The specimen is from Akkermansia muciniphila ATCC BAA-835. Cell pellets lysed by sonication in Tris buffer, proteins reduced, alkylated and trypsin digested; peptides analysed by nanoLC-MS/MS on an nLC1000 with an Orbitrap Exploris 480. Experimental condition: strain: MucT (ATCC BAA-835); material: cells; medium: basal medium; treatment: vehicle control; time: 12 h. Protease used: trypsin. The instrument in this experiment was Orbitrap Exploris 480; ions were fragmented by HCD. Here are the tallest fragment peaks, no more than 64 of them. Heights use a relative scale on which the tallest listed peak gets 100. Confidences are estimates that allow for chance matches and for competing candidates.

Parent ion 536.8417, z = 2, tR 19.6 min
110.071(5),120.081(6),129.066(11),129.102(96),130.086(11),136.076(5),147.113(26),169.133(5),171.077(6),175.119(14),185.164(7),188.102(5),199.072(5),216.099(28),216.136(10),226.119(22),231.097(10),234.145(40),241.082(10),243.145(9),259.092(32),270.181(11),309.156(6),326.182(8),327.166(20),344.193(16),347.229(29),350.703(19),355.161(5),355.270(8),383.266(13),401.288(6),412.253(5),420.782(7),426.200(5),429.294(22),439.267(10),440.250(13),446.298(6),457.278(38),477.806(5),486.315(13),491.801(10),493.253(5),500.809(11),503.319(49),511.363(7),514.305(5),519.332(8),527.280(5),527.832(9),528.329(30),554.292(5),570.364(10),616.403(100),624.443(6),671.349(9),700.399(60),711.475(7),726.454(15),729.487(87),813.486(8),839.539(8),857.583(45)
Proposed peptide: TNKIIGVLSK (secure, 99%)
Mods: none | Monoisotopic mass: 1071.6652 Da | Precursor mass error: +3.4 ppm | Explained intensity: 72% | Bonds covered: 9 of 9 | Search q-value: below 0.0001 | Protein: inorganic diphosphatase (Amuc_1225, B2URG5) | Protein positions: 303-312 | Organism: Akkermansia muciniphila | Observed mass: 1071.669 Da | Residues the ladder does not order: none
Fragment matches: y1 = 147.113 | y2 = 234.145 | y3 = 347.229 | y4 = 446.298 | y5 = 503.319 | y6 = 616.403 | y7 = 729.487 | y8 = 857.583 | y8²⁺ = 429.294 | y9²⁺ = 486.315 | b2 = 216.099 | b3 = 344.193 | b4 = 457.278 | b5 = 570.364 | b7 = 726.454 | b8 = 839.539 | y1-H2O = 129.102 | y1-NH3 = 130.086 | y2-H2O = 216.136 | y7-H2O = 711.475 | y8-NH3²⁺ = 420.782 | y9-NH3²⁺ = 477.806 | b2-NH3 = 199.072 | b3-H2O = 326.182 | b3-NH3 = 327.166 | b4-H2O = 439.267 | b4-NH3 = 440.250 | a2 = 188.102 | precursor-H2O²⁺ = 527.832 | precursor-NH3²⁺ = 528.329 | int. NK = 243.145 | int. IGV = 270.181 | int. KII = 355.270 | int. IIGV = 383.266